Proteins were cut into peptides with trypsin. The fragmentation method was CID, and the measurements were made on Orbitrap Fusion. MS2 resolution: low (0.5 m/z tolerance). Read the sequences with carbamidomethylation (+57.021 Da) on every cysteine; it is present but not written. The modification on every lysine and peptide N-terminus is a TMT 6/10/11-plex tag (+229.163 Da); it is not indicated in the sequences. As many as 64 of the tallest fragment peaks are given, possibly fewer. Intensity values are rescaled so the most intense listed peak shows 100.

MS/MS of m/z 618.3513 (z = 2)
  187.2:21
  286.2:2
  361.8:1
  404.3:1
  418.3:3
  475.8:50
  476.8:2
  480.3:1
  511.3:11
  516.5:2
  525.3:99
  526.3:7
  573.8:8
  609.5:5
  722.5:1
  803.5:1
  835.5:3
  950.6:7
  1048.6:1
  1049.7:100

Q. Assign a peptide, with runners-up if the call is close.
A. HIGANIDVPA [0.99]

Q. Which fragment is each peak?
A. {"187.2": "y2", "286.2": "y3", "418.3": "b6^2", "475.8": "b7^2", "480.3": "b2", "525.3": "b8^2", "573.8": "b9^2", "609.5": "parent-H2O^2", "722.5": "b5", "835.5": "b6", "950.6": "b7", "1049.7": "b8"}